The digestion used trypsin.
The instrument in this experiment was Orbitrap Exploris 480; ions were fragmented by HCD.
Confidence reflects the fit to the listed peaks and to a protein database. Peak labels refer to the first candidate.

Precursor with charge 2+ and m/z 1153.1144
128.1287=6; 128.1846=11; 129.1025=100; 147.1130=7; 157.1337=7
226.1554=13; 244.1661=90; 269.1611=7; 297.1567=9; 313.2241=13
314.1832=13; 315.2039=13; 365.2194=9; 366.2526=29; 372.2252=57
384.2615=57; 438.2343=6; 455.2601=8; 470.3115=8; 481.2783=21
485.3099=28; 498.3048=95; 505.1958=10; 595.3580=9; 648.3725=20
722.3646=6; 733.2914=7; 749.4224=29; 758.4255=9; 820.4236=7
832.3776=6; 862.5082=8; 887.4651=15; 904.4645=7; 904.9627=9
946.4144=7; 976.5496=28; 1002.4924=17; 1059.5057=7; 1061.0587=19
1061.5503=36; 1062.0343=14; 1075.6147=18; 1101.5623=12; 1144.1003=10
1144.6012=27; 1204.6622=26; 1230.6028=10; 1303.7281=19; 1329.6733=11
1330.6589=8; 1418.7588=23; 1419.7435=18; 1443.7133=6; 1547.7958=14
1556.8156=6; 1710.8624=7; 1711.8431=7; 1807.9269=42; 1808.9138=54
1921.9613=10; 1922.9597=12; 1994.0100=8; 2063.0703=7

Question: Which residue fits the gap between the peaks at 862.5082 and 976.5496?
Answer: Spacing 114.0414 -> asparagine (N), residue mass 114.0429.

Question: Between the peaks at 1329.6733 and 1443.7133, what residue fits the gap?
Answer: Delta = 114.0400; match: asparagine (N) (residue mass 114.0429).

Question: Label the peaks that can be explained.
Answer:
ion	m/z
y1	147.1130
y2	244.1661
y3	315.2039
y4	372.2252
y5	485.3099
y6	648.3725
y7	749.4224
y8	862.5082
y9	976.5496
y10	1075.6147
y11	1204.6622
y12	1303.7281
y13	1418.7588
y14	1547.7958
y15	1710.8624
y16	1807.9269
y16^2	904.4645
y17	1921.9613
y19^2	1061.0587
b3	313.2241
b4	384.2615
b5	498.3048
b6	595.3580
b7	758.4255
b8	887.4651
b9	1002.4924
b10	1101.5623
b11	1230.6028
b12	1329.6733
b13	1443.7133
b13^2	722.3646
y1-H2O	129.1025
y2-H2O	226.1554
b4-H2O	366.2526
b5-NH3	481.2783
b15-H2O^2	820.4236
a2	157.1337
a5	470.3115
p-H2O^2	1144.1003
p-NH3^2	1144.6012
int(KAN)	314.1832
int(PYED)	505.1958
y16^2 13C	904.9627
y17 13C	1922.9597

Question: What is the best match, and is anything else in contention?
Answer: ALKANPYEDVEVNITYIGAPK, 0.99

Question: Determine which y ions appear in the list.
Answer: y1, y2, y3, y4, y5, y6, y7, y8, y9, y10, y11, y12, y13, y14, y15, y16, y17 and y19.

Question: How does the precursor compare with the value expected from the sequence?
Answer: The computed m/z is 1153.1074; the error is therefore +6.1 ppm.

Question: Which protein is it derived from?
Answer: Translation initiation factor 2 subunit alpha (aIF2 alpha, Q6LWK2, Methanococcus maripaludis), residues 202 to 222.

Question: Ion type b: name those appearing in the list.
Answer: b3, b4, b5, b6, b7, b8, b9, b10, b11, b12 and b13.